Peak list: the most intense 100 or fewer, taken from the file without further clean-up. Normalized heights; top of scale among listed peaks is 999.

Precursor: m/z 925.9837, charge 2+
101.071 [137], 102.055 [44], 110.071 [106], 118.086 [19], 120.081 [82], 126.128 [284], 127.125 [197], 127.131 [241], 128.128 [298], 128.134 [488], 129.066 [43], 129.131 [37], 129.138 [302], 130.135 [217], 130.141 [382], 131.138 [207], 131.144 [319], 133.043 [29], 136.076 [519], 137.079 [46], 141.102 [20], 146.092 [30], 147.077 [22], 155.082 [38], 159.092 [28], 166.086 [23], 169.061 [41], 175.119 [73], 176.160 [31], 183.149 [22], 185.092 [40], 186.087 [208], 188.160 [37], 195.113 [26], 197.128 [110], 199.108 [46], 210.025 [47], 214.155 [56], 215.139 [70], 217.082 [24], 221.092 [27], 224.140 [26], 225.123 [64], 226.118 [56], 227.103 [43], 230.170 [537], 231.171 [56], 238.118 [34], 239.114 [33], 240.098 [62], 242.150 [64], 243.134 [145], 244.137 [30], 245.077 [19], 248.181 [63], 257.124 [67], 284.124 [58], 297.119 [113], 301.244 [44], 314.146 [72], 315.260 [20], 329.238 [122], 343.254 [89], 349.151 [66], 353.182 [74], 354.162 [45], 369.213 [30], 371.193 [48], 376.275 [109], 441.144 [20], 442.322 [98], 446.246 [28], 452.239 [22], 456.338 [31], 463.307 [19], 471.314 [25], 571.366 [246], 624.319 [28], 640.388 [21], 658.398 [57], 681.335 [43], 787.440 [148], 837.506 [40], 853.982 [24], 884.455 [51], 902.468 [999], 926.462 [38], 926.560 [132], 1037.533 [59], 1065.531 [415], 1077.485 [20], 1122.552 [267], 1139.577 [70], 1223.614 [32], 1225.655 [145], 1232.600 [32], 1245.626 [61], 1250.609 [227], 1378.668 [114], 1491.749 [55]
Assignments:
* 101.071 = immonium Q
* 102.055 = immonium E
* 118.086 = y1
* 126.128 = reporter ion
* 127.125 = reporter ion
* 127.131 = reporter ion
* 128.128 = reporter ion
* 128.134 = reporter ion
* 129.131 = reporter ion
* 129.138 = reporter ion
* 130.135 = reporter ion
* 130.141 = reporter ion
* 131.138 = reporter ion
* 131.144 = reporter ion
* 136.076 = immonium Y
* 137.079 = immonium Y iso1
* 186.087 = int(GQ)
* 214.155 = int(QL-CO)
* 215.139 = int(IE-CO)
* 217.082 = int(ES)
* 221.092 = int(YG)
* 225.123 = int(IE-H2O)
* 230.170 = tag ion
* 231.171 = tag ion iso1
* 242.150 = int(QL)
* 243.134 = int(IE)
* 244.137 = int(IE) iso1
* 245.077 = int(ED)
* 257.124 = int(QQ)
* 301.244 = a1
* 314.146 = int(GQQ)
* 329.238 = b1
* 349.151 = int(YGQ)
* 353.182 = int(QLE-H2O)
* 371.193 = int(QLE)
* 442.322 = b2
* 571.366 = b3
* 640.388 = b4-H2O
* 658.398 = b4
* 787.440 = b5
* 884.455 = b6-H2O
* 902.468 = b6
* 1037.533 = a7
* 1065.531 = b7
* 1122.552 = b8
* 1232.600 = b9-H2O
* 1250.609 = b9
* 1378.668 = b10
* 1491.749 = b11
Peptide call: (tmt)-VIESEDYGQQLEIV - 99%
Modified residues: a TMT 6/10/11-plex tag on the N-terminus; Calculated mass: 1849.9512 Da; Bond coverage: 12 of 13; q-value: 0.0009; Protein: Ribosome maturation protein SBDS (SBDS, Q9Y3A5); Protein positions: 196-209; Species: Homo sapiens; Observed mass: 1849.953 Da; Order not fixed by the main ion series: E12-I13

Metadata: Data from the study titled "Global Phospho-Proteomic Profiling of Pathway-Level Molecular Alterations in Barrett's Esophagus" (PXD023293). Origin (species): Homo sapiens. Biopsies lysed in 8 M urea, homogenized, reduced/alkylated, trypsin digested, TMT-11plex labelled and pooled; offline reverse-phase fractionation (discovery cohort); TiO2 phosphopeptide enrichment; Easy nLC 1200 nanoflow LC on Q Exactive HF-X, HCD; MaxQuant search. Experimental condition: material: esophageal biopsy; multiplexed: Barrett's esophagus, paired adjacent normal and non-Barrett's control biopsies. Digest: trypsin. Run on Q Exactive HF-X. These are deconvoluted peaks, so an ion of higher charge, the precursor included, can appear at its 1+ m/z.